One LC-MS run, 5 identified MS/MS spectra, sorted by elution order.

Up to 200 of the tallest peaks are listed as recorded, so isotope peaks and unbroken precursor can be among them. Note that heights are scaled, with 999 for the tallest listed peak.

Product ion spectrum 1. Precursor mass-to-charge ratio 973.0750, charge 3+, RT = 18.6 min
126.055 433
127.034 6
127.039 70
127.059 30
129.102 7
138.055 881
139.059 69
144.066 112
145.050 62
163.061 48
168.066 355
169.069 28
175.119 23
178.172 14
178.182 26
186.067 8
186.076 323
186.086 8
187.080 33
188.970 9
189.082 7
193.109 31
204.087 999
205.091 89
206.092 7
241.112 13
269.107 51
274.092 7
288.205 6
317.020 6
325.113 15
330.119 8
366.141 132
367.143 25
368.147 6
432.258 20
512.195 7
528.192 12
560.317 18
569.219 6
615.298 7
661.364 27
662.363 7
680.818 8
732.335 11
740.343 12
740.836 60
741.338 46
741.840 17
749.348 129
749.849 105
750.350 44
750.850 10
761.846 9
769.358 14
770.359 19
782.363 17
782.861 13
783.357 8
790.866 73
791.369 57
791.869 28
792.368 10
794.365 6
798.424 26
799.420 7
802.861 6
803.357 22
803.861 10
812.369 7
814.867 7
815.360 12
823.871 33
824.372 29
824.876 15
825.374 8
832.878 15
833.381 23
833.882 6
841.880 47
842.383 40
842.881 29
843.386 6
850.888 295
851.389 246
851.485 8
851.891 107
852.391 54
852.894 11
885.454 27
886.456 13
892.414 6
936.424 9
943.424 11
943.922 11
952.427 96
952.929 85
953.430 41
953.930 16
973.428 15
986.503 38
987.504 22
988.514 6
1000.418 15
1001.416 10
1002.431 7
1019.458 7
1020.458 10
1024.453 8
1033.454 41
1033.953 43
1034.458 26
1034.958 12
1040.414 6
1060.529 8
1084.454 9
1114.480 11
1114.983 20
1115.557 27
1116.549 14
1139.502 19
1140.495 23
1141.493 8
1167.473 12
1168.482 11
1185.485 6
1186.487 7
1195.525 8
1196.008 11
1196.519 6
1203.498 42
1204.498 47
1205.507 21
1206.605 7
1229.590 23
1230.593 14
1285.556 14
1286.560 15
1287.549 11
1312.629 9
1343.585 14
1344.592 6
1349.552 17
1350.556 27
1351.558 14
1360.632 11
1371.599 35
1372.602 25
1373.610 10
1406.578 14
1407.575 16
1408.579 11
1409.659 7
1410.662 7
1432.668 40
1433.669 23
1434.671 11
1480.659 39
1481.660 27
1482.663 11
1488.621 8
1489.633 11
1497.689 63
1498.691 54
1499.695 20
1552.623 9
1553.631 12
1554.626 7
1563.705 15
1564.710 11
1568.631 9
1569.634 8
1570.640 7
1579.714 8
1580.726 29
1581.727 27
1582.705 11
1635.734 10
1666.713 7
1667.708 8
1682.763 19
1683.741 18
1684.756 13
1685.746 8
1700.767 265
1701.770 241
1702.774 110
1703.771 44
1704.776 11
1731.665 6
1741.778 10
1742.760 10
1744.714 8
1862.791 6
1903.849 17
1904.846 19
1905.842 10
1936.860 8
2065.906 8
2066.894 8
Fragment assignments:
ox HexNAc fragment	138.06
ox HexNAc fragment iso1	139.06
ox HexNAc fragment	144.07
ox HexNAc-2H2O	168.07
ox HexNAc-2H2O iso1	169.07
y1	175.12
ox HexNAc-H2O	186.08
internal-QG	186.09
ox HexNAc-H2O iso1	187.08
ox HexNAc	204.09
ox HexNAc iso1	205.09
ox HexNAc iso2	206.09
a2	241.11
b2	269.11
ox HexHexNAc	366.14
ox HexHexNAc iso1	367.14
ox HexHexNAc iso2	368.15
y4	432.26
ox Hex2HexNAc	528.19
y5	560.32
y6	661.36
y6 iso1	662.36
Y0++	749.35
Y0++ iso1	749.85
Y0++ iso2	750.35
Y0++ iso3	750.85
y7	798.42
Y1++	850.89
Y1++ iso1	851.39
Y1++ iso2	851.89
Y1++ iso3	852.39
y8	885.45
y8 iso1	886.46
Y2++	952.43
Y2++ iso1	952.93
Y2++ iso2	953.43
Y2++ iso3	953.93
y9	986.50
y9 iso1	987.50
y9 iso2	988.51
Y3++	1033.45
Y3++ iso1	1033.95
Y3++ iso2	1034.46
Y3++ iso3	1034.96
Y4++	1114.48
Y4++ iso1	1114.98
y10	1115.56
y11	1229.59
y11 iso1	1230.59
y12	1360.63
Y0	1497.69
Y0 iso1	1498.69
Y0 iso2	1499.70
Y1	1700.77
Y1 iso1	1701.77
Y1 iso2	1702.77
Y1 iso3	1703.77
Y2	1903.85
Y2 iso1	1904.85
Y2 iso2	1905.84
Peptide matches:
1) HMNETSHTQGSLR, glycosylated (about 1420 Da of glycan, composition uncertain)	probable

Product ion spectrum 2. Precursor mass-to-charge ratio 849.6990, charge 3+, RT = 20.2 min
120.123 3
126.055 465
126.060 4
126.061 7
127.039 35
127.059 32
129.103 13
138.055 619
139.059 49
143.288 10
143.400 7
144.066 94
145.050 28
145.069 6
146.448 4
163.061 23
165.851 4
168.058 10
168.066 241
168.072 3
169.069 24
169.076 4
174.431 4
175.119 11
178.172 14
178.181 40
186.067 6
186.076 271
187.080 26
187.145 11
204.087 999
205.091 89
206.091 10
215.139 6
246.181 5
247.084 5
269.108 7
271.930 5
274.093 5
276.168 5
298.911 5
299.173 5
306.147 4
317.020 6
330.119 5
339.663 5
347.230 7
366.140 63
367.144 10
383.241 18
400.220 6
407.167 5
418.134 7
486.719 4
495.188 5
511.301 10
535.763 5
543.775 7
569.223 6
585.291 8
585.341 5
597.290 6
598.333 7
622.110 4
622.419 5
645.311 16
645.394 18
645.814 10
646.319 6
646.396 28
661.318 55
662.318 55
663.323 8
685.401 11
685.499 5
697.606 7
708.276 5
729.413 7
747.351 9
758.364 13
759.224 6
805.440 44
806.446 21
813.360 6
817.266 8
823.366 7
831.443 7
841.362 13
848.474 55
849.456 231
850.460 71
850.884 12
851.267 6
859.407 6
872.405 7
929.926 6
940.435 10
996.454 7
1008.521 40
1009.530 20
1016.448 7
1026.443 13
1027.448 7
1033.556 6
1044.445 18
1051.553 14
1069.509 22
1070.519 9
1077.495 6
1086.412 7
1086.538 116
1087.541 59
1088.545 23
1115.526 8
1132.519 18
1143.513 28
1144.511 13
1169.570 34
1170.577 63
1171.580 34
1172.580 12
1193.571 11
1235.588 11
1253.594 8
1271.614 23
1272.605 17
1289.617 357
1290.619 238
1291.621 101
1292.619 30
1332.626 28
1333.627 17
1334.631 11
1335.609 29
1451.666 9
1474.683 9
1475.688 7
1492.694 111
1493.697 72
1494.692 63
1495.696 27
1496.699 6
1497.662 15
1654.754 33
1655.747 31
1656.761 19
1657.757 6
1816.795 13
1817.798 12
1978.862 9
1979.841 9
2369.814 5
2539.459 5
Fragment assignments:
y1-H2O	129.10
ox HexNAc fragment	138.06
ox HexNAc fragment iso1	139.06
ox HexNAc fragment	144.07
ox HexNAc fragment iso1	145.07
ox HexNAc-2H2O	168.07
ox HexNAc-2H2O iso1	169.07
ox HexNAc-H2O	186.08
ox HexNAc-H2O iso1	187.08
a2	187.15
ox HexNAc	204.09
ox HexNAc iso1	205.09
ox HexNAc iso2	206.09
ox HexHexNAc	366.14
ox HexHexNAc iso1	367.14
y3	383.24
Y1++	645.31
Y1++ iso1	645.81
Y1++ iso2	646.32
y7	758.36
b8	841.36
b9	940.44
Y0	1086.54
Y0 iso1	1087.54
Y0 iso2	1088.55
Y1	1289.62
Y1 iso1	1290.62
Y1 iso2	1291.62
Y1 iso3	1292.62
Y2	1492.69
Y2 iso1	1493.70
Y2 iso2	1494.69
Y2 iso3	1495.70
Y3	1654.75
Y3 iso1	1655.75
Y3 iso2	1656.76
Y3 iso3	1657.76
Y4	1816.80
Y4 iso1	1817.80
Peptide matches:
1) TLN(HexNAc4Hex4)C(cam)SGAHVK	probable
Theoretical neutral mass: 2546.0576 Da; Protein match: Disintegrin and metalloproteinase domain-containing protein 22 (Adam22, Q9R1V6); Location: 630-639

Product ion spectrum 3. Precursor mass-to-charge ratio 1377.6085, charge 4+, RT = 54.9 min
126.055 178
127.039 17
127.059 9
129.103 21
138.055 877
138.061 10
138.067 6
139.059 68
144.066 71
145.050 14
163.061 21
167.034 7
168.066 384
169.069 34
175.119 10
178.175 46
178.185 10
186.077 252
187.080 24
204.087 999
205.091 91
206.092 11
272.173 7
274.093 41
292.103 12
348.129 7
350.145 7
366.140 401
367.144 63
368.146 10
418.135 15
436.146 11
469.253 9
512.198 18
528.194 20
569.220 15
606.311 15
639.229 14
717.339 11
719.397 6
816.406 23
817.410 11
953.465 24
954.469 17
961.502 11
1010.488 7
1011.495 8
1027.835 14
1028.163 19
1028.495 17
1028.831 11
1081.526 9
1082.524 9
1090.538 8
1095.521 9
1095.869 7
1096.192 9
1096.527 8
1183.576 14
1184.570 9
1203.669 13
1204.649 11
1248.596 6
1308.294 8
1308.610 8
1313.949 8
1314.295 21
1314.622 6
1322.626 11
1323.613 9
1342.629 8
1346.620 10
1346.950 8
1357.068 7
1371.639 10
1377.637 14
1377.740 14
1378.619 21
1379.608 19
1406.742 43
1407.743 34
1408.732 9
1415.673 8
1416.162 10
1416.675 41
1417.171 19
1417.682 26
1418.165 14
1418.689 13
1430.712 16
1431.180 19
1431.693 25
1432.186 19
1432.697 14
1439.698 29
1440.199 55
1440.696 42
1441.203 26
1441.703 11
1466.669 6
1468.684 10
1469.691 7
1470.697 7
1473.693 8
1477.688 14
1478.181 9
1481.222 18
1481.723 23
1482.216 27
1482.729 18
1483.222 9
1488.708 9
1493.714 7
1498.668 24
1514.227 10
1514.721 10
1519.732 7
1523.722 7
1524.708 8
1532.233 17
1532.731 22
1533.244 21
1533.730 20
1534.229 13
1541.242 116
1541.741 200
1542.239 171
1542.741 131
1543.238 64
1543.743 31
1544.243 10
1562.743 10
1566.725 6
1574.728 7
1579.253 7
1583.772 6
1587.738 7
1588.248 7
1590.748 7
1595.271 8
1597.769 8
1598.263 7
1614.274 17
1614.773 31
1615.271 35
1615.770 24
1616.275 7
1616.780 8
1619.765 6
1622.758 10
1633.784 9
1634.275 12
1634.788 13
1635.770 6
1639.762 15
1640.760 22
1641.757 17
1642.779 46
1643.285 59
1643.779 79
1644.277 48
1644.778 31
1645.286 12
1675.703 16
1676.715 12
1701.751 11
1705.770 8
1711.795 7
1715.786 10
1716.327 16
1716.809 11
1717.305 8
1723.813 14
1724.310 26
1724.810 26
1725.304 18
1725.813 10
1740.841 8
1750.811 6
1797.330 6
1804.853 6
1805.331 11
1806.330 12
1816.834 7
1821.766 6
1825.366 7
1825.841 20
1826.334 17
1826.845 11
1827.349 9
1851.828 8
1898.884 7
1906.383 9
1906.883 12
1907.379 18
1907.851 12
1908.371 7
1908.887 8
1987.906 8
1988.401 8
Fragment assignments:
y1-H2O	129.10
ox HexNAc fragment	138.06
ox HexNAc fragment iso1	139.06
ox HexNAc fragment	144.07
ox HexNAc-2H2O	168.07
ox HexNAc-2H2O iso1	169.07
ox HexNAc-H2O	186.08
ox HexNAc-H2O iso1	187.08
ox HexNAc	204.09
ox HexNAc iso1	205.09
ox HexNAc iso2	206.09
ox HexHexNAc	366.14
ox HexHexNAc iso1	367.14
ox HexHexNAc iso2	368.15
ox HexHexNAcFuc	512.20
ox Hex2HexNAc	528.19
y5	606.31
b6	717.34
b7	816.41
b7 iso1	817.41
b8	953.47
b8 iso1	954.47
y8	961.50
Y1+++	1027.84
Y1+++ iso1	1028.16
Y1+++ iso2	1028.50
Y1+++ iso3	1028.83
y11	1322.63
Y0++	1439.70
Y0++ iso1	1440.20
Y0++ iso2	1440.70
Y0++ iso3	1441.20
Y1++	1541.24
Y1++ iso1	1541.74
Y1++ iso2	1542.24
Y1++ iso3	1542.74
Y1+Fuc++	1614.27
Y1+Fuc++ iso1	1614.77
Y1+Fuc++ iso2	1615.27
Y1+Fuc++ iso3	1615.77
Y2++	1642.78
Y2++ iso1	1643.29
Y2++ iso2	1643.78
Y2++ iso3	1644.28
Y2+Fuc++	1715.79
Y3++	1723.81
Y3++ iso1	1724.31
Y3++ iso2	1724.81
Y3++ iso3	1725.30
Peptide matches:
1) VFFGEHVHGATINFTMENQIHQHGK with an N-glycan of about 2629 Da, composition not settled	probable

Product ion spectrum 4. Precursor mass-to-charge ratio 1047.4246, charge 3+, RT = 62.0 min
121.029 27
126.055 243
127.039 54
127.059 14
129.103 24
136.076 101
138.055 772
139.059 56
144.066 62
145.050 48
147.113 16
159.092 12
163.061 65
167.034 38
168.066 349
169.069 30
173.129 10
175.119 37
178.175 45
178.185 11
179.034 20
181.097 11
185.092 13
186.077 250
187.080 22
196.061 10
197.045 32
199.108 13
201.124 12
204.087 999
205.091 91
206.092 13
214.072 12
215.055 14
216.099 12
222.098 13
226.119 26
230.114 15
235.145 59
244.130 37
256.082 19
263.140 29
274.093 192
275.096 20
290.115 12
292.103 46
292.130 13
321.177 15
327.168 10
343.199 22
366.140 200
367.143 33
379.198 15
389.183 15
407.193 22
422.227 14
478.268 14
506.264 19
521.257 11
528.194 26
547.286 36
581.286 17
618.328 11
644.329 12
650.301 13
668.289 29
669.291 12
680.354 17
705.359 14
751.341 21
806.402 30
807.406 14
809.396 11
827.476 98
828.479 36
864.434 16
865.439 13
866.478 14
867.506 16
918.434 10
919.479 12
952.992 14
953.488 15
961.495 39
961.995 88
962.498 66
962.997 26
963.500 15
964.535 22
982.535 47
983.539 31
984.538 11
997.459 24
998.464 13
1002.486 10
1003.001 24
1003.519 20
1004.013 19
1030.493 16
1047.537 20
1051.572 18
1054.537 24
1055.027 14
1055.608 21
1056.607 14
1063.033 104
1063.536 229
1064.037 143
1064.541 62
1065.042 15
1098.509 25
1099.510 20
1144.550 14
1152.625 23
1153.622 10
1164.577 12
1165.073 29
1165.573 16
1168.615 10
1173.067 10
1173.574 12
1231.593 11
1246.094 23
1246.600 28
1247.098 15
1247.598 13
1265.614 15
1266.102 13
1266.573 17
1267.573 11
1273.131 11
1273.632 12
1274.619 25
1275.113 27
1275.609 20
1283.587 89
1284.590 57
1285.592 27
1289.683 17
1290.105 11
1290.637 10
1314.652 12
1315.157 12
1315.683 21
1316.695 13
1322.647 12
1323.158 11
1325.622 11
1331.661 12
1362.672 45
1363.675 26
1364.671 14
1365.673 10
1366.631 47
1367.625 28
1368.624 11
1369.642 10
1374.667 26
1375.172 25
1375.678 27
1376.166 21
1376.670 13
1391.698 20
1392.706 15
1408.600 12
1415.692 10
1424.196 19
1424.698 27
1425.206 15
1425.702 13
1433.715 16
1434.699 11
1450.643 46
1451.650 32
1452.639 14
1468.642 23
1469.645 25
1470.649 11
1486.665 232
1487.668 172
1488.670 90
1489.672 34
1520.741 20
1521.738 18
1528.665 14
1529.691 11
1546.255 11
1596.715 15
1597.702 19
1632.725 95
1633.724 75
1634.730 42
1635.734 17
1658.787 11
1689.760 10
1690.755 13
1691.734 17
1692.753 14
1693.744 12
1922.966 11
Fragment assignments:
immonium Y	136.08
ox HexNAc fragment	138.06
ox HexNAc fragment iso1	139.06
ox HexNAc fragment	144.07
ox HexNAc-2H2O	168.07
ox HexNAc-2H2O iso1	169.07
y1	175.12
ox HexNAc-H2O	186.08
ox HexNAc-H2O iso1	187.08
ox HexNAc	204.09
ox HexNAc iso1	205.09
ox HexNAc iso2	206.09
internal-ATG	230.11
ox NeuAc-H2O	274.09
ox NeuAc-H2O iso1	275.10
ox NeuAc	292.10
ox HexHexNAc	366.14
ox HexHexNAc iso1	367.14
ox Hex2HexNAc	528.19
y4	581.29
y5	680.35
y8	997.46
y8 iso1	998.46
y9	1098.51
y9 iso1	1099.51
Y0	1283.59
Y0 iso1	1284.59
Y0 iso2	1285.59
Y1	1486.67
Y1 iso1	1487.67
Y1 iso2	1488.67
Y1 iso3	1489.67
Y1+Fuc	1632.73
Y1+Fuc iso1	1633.72
Y1+Fuc iso2	1634.73
Y1+Fuc iso3	1635.73
Peptide matches:
1) N(HexNAc3Hex5Fuc1NeuAc1)ATGMEVGWYR	probable
Theoretical neutral mass: 3139.2320 Da

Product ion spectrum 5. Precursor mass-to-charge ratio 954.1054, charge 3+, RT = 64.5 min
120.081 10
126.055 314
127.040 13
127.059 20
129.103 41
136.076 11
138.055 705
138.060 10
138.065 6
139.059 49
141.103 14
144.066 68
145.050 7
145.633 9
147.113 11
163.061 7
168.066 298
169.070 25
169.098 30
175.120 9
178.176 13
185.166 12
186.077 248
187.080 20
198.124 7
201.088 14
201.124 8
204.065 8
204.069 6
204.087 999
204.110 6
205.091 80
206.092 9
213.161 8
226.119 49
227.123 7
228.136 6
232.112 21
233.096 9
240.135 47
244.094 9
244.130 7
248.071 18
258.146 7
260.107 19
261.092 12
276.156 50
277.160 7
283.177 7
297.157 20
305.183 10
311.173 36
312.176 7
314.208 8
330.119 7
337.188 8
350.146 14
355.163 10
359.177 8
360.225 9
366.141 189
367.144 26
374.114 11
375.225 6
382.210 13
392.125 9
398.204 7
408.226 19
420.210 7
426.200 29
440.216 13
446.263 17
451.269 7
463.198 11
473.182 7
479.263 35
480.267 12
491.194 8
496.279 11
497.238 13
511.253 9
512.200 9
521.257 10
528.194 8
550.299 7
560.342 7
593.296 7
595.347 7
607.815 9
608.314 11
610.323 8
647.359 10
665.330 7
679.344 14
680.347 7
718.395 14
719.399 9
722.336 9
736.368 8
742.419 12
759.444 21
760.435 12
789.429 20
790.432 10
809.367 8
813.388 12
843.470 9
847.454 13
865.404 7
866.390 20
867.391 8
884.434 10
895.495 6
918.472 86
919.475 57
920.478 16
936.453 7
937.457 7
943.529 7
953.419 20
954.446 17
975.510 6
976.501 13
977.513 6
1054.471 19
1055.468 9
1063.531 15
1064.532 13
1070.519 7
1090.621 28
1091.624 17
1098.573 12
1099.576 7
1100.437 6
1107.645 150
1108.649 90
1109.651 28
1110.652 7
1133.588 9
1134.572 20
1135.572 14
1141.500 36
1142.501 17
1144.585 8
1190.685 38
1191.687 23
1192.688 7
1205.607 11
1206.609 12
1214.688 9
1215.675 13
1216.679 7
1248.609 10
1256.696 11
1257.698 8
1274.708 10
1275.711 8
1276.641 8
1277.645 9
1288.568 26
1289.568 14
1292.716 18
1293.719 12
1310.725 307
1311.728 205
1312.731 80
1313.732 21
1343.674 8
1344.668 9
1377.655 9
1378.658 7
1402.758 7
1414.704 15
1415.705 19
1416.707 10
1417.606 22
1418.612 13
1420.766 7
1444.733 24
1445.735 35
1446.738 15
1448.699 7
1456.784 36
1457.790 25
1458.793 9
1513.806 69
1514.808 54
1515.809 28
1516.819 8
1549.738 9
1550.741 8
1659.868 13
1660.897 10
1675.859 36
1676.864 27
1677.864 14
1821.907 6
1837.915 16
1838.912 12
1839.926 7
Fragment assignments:
y1-H2O	129.10
ox HexNAc fragment	138.06
ox HexNAc fragment iso1	139.06
ox HexNAc fragment	144.07
y1	147.11
ox HexNAc-2H2O	168.07
ox HexNAc-2H2O iso1	169.07
a2	185.17
ox HexNAc-H2O	186.08
ox HexNAc-H2O iso1	187.08
ox HexNAc	204.09
ox HexNAc iso1	205.09
ox HexNAc iso2	206.09
ox HexHexNAc	366.14
ox HexHexNAc iso1	367.14
y4	496.28
b7-NH3	742.42
b7	759.44
Y0	1107.65
Y0 iso1	1108.65
Y0 iso2	1109.65
Y0 iso3	1110.65
Y1	1310.73
Y1 iso1	1311.73
Y1 iso2	1312.73
Y1 iso3	1313.73
Y1+Fuc	1456.78
Y1+Fuc iso1	1457.79
Y1+Fuc iso2	1458.79
Y2	1513.81
Y2 iso1	1514.81
Y2 iso2	1515.81
Y2 iso3	1516.82
Y2+Fuc	1659.87
Y3	1675.86
Y3 iso1	1676.86
Y3 iso2	1677.86
Y4	1837.92
Y4 iso1	1838.91
Y4 iso2	1839.93
Peptide matches:
1) VLTLANFTTK with an N-glycan of about 1753 Da, composition not settled	probable

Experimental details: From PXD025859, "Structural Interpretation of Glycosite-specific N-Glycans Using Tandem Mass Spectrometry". Experimental condition: organism: Mus musculus; material: brain; treatment: untreated; extract: MAX glycopeptide enrichment. The digest was prepared with trypsin. The fragmentation method was HCD, and the measurements were made on Orbitrap Fusion Lumos.